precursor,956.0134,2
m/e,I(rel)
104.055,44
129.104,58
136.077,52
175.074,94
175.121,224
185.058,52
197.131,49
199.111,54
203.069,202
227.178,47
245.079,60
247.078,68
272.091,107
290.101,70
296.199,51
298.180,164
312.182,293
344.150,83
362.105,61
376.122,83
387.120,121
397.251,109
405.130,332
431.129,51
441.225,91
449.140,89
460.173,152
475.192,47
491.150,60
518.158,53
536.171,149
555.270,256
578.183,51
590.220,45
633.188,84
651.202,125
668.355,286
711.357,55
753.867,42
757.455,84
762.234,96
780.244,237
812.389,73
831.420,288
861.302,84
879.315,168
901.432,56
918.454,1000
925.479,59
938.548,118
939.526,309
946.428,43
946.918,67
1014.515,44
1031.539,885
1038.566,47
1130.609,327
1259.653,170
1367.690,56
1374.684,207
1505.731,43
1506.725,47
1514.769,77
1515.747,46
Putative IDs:
1) TPVVFNSQLLTFNESSK | 90%
Mods: none
Elemental formula: C86H135N21O28
Monoisotopic mass: 1909.9785 Da
Precursor mass error: +17.6 ppm
Bonds covered: 7 of 16
Organism: Carnobacterium maltaromaticum
Neutral mass: 1910.012 Da
Residues whose order the peaks leave open: T1-P2, N6-Q8, T11-K17
Peak identities: {"b3": 298.180, "b4": 397.251, "y13": 1514.769, "y7": 812.389, "y8": 925.479, "y1-H2O": 129.104, "y12": 1367.690, "b2": 199.111, "y9": 1038.566}

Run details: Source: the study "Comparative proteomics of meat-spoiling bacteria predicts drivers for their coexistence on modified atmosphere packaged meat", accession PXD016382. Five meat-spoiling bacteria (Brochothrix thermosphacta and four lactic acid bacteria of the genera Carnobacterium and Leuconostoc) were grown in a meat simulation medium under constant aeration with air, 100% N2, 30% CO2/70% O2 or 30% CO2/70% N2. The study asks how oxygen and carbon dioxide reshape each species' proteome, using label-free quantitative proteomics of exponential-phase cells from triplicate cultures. The sample: material: bacterial cells; medium: meat simulation medium; time: exponential growth phase. The peptides come from proteins digested with trypsin. Spectra from Q Exactive HF-X, fragmentation method HCD.